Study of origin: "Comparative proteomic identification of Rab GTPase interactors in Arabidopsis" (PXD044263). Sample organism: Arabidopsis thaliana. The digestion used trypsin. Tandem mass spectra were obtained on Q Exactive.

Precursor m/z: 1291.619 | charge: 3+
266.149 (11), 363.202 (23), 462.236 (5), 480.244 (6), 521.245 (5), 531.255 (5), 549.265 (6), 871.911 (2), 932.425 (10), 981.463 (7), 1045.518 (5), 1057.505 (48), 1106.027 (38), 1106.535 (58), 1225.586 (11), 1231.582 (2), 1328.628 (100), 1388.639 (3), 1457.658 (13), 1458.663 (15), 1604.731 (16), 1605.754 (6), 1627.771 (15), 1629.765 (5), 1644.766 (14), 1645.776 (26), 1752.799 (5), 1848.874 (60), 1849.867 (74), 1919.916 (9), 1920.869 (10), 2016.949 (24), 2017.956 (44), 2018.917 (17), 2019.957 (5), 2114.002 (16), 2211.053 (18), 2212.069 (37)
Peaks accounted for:
932.43: y7
1045.52: y8 +L
1231.58: y10 +GE
1328.63: y11 +P
1457.66: y12 +E
1604.73: y13 +F
1848.87: y15 +PF
1919.92: y16 +A
2016.95: y17 +P
2114.00: y18 +P
1057.51: y18^2
2211.05: y19 +P
1106.03: y19^2
1849.87: b33^2
480.24: b5-NH3
981.46: b10-H2O
1225.59: b12-NH3
1388.64: b13-NH3
1644.77: b15-H2O
1645.78: b15-NH3
871.91: b16-NH3^2
266.15: internal PPA
363.20: internal PPPA
1106.54: y19^2 isotope
1458.66: y12 isotope
2017.96: y17 isotope
2212.07: y19 isotope
Suggested sequence: QPIGTSAQTDKDYKEPPPAPFFEPGELSSWSFYR
Estimated confidence: good, 90%
Also possible: none found
Calculated monoisotopic mass: 3871.8370 Da
Explained intensity: 89%
Cleavages seen: 12 of 33
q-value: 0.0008
Taxon: Arabidopsis thaliana